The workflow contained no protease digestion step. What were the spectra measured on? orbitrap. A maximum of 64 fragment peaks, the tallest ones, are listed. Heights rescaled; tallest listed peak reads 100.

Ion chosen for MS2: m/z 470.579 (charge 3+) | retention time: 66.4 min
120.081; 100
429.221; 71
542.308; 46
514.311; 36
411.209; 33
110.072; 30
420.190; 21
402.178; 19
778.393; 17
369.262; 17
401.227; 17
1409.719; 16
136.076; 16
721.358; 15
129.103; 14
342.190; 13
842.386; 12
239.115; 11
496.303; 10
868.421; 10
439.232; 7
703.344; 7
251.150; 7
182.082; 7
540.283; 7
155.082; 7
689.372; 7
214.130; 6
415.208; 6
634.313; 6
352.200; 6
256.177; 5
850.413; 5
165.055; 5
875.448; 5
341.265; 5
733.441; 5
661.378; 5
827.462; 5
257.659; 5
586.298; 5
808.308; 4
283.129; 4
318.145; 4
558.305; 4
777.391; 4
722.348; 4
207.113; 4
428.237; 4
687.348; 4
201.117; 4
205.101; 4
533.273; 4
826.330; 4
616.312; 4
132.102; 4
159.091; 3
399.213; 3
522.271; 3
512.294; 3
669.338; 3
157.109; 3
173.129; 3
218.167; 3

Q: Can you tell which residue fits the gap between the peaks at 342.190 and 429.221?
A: gap=87.031; residue=serine (S); residue mass=87.032

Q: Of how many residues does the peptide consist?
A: It contains 12 residues.

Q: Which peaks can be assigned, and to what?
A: 182.082 y1, 283.129 y2, 420.190 y3, 533.273 y4, 634.313 y5, 721.358 y6, 868.421 y7, 214.130 b2, 342.190 b3, 429.221 b4, 542.308 b5, 689.372 b6, 439.232 b8^2, 402.178 y3-18, 616.312 y5-18, 703.344 y6-18, 850.413 y7-18, 411.209 b4-18, 401.227 a4, 514.311 a5, 661.378 a6, 1409.719 precursor, 239.115 internal-HT, 251.150 internal-IH, 352.200 internal-TIH, 110.072 imm(H), 120.081 imm(F), 136.076 imm(Y)

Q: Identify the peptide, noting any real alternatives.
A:
1. RGQSIFSTIHTY, 0.99

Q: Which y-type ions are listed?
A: y1, y2, y3, y4, y5, y6 and y7.

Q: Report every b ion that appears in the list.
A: b2, b3, b4, b5, b6 and b8.

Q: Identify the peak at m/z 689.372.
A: mz=689.372; ion=b6; description=the first 6 residues (RGQSIF), charge 1+